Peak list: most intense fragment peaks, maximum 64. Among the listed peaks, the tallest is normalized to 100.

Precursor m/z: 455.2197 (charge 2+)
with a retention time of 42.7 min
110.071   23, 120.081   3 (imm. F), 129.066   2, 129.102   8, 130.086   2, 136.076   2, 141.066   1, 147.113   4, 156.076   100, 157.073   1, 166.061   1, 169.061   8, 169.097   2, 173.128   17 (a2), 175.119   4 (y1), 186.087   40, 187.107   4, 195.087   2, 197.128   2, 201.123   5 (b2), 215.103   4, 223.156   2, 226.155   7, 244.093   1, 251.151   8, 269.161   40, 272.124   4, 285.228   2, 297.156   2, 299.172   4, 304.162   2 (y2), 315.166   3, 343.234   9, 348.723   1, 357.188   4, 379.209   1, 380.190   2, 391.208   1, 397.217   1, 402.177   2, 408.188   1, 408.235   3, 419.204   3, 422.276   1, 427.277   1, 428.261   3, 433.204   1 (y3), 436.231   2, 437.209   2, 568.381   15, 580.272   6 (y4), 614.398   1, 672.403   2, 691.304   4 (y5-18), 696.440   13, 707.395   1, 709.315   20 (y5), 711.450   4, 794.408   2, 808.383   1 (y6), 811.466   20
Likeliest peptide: TVEFEER
Posterior probability: 90%
Other candidates: none found
PTMs: none | Formula: C39H60N10O15 | Monoisotopic mass: 908.4240 Da | Mass error: +1.0 ppm | Bond coverage: 6 of 6 | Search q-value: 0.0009 | Observed mass: 908.425 Da | Cleavage: one end was not made by the enzyme

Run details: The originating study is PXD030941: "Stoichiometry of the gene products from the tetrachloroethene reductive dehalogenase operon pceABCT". The proteins underwent trypsin digestion. Spectrometer: Orbitrap Exploris 480.